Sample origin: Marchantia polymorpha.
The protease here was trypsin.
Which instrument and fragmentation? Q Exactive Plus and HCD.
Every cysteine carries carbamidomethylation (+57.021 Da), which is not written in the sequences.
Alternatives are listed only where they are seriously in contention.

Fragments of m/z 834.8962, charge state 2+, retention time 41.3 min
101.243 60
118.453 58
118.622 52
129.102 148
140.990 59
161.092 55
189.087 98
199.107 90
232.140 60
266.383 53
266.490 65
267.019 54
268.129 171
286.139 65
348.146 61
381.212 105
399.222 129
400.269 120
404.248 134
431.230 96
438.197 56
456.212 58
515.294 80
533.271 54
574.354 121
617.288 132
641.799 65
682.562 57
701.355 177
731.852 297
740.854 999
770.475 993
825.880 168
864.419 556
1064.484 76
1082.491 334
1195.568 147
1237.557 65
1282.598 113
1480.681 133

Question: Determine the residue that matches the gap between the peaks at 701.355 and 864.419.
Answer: A gap of 163.064 fits tyrosine (Y), residue mass 163.063.

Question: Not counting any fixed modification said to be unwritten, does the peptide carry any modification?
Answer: Yes, modified as follows: dioxidation on W7.

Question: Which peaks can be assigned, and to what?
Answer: 400.269 y3, 515.294 y4, 701.355 y6, 864.419 y7, 1082.491 y8, 1195.568 y9, 1282.598 y10, 641.799 y10 2+, 1480.681 y12, 740.854 y12 2+, 189.087 b2, 286.139 b3, 129.102 y1-H2O, 1064.484 y8-H2O, 731.852 y12-H2O 2+, 268.129 b3-H2O, 456.212 b5-H2O, 161.092 a2, 825.880 parent-H2O 2+, 199.107 internal TP, 399.222 internal PTSI, 617.288 internal PTSIW(+31.99)

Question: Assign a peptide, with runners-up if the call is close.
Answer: STPTSIW(+31.99)YGEDRPK
Confidence: good
Alternative assignments: nothing close

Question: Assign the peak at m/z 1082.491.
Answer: Ion: y8. m/z: 1082.491. Corresponds to the last 8 residues (WYGEDRPK), charge 1+.